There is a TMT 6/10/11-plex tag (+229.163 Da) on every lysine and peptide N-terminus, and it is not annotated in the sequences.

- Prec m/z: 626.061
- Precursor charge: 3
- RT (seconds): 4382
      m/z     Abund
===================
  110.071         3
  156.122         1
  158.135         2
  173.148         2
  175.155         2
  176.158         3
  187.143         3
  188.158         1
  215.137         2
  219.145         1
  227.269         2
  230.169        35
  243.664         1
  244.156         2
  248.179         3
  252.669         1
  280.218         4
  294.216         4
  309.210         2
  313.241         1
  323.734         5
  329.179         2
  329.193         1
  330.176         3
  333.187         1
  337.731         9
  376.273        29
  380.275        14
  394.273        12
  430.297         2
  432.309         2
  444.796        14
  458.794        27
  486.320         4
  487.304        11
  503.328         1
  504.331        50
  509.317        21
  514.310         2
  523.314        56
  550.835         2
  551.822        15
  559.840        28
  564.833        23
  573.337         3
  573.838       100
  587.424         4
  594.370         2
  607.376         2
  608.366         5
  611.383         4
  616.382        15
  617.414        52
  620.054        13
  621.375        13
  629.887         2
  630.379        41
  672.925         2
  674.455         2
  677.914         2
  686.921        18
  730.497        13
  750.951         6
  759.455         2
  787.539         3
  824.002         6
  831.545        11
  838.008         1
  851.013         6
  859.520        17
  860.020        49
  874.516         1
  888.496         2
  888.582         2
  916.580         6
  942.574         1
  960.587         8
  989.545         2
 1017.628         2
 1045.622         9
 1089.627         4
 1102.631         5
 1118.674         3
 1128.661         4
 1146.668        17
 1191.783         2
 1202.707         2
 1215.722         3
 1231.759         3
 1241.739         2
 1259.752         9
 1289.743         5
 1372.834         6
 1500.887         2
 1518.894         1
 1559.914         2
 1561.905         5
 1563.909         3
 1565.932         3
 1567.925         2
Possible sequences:
#1 KSLEETIIQK: confident, 99%
Modifications: only the fixed ones; Chemical formula: C76[13C]12H153N16[15N]3O24; Cleavages seen: 9 of 9; Species: Homo sapiens; Observed mass: 1875.161 Da; Order not fixed by the main ion series: none
Annotation: 376.273: y1 | 504.331: y2 | 252.669: y2++ | 617.414: y3 | 309.210: y3++ | 730.497: y4 | 831.545: y5 | 960.587: y6 | 1089.627: y7 | 1202.707: y8 | 1289.743: y9 | 587.424: b1 | 294.216: b1++ | 674.455: b2 | 337.731: b2++ | 787.539: b3 | 394.273: b3++ | 916.580: b4 | 458.794: b4++ | 1045.622: b5 | 523.314: b5++ | 1146.668: b6 | 573.838: b6++ | 1259.752: b7 | 630.379: b7++ | 1372.834: b8 | 686.921: b8++ | 1500.887: b9 | 750.951: b9++ | 486.320: y2-H2O | 487.304: y2-NH3 | 244.156: y2-NH3++ | 942.574: y6-H2O | 514.310: b5-H2O++ | 1128.661: b6-H2O | 564.833: b6-H2O++ | 1241.739: b7-H2O | 621.375: b7-H2O++ | 677.914: b8-H2O++ | 888.582: a4 | 1017.628: a5 | 1118.674: a6 | 1231.759: a7 | 620.054: precursor-H2O+++ | 187.143: internal TI-CO | 215.137: internal TI | 230.169: tag ion

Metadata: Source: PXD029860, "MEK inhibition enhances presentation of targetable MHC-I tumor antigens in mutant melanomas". The analysed material came from Homo sapiens. The protein sample was treated with trypsin for digestion. Fragmentation: HCD; instrument: Orbitrap Exploris 480.